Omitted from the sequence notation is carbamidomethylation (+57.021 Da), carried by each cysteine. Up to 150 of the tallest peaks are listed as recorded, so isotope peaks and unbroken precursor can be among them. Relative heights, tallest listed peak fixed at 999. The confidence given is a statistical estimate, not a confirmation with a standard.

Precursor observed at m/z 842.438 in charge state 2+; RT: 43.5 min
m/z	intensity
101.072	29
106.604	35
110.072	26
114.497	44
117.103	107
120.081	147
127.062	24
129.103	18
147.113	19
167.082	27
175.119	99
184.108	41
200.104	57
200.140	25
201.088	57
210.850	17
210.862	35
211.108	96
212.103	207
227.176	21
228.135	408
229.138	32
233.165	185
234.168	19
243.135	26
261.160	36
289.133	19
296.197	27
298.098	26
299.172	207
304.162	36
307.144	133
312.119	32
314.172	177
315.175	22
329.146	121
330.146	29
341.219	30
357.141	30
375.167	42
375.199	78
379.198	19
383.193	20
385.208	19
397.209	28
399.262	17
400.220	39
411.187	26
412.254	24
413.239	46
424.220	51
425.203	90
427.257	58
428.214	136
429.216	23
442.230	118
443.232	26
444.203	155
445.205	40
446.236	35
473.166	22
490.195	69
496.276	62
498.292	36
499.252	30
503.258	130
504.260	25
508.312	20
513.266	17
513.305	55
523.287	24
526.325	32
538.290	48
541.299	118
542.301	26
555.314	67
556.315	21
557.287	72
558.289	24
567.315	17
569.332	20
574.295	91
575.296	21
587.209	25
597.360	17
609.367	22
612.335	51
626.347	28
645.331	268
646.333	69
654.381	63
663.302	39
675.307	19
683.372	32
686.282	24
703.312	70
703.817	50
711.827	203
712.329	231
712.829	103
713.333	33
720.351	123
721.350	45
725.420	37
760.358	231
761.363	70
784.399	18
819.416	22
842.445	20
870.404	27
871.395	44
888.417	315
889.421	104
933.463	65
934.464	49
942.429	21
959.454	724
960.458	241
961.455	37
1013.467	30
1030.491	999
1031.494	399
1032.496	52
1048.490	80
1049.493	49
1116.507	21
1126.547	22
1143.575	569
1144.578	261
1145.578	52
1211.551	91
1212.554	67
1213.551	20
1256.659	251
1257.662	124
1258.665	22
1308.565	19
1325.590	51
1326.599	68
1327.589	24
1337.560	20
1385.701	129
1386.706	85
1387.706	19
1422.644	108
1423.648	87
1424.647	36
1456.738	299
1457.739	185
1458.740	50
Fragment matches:
ion	m/z
y_1	175.119
y_2	304.162
y_3	375.199
y_4	446.236
y_5	503.258
y_6	574.295
y_7	645.331
y_8	760.358
y_9	888.417
y_10	959.454
y_11	1030.491
y_12	1143.575
y_13	1256.659
y_14	1385.701
y_15	1456.738
b_2	228.135
b_3	299.172
b_4	428.214
b_5	541.299
b_6	654.381
b_7	725.420
y_9-H2O	870.404
y_9-NH3	871.395
y_10-NH3	942.429
y_11-NH3	1013.467
y_12-NH3	1126.547
b_2-NH3	211.108
b_4-NH3	411.187
b_5-H2O	523.287
a_2	200.140
a_4	400.220
a_5	513.305
QA internal	200.104
AE internal	201.088
LL internal	227.176
EL internal	243.135
AEL internal	314.172
QAE internal	329.146
AELL internal	427.257
QAEL internal	442.230
imm. Q	101.072
b_2 M+1	229.138
AEL internal M+1	315.175
QAE internal M+1	330.146
b_4 M+1	429.216
QAEL internal M+1	443.232
y_5 M+1	504.260
b_5 M+1	542.301
y_6 M+1	575.296
y_7 M+1	646.333
y_8 M+1	761.363
y_9 M+1	889.421
y_10 M+1	960.458
y_10 M+2	961.455
y_11 M+1	1031.494
y_11 M+2	1032.496
y_12 M+1	1144.578
y_12 M+2	1145.578
y_13 M+1	1257.662
y_13 M+2	1258.665
y_14 M+1	1386.706
y_14 M+2	1387.706
y_15 M+1	1457.739
y_15 M+2	1458.740
Best hit: VQAELLAAQDAAGAAER (prob. 0.99)
Modified residues: none
Chemical formula: C70H118N22O26
Stretches of unproven order: V1-Q2

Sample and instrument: The sample was prepared from Actinia fragacea. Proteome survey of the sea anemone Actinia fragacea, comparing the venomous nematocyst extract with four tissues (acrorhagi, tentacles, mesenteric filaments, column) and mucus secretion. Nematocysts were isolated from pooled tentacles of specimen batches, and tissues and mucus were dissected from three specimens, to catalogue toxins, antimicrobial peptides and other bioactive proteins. Experimental condition: extract: SDT buffer protein extract, trypsin digest. Protease: trypsin. Setup: Q Exactive HF, HCD.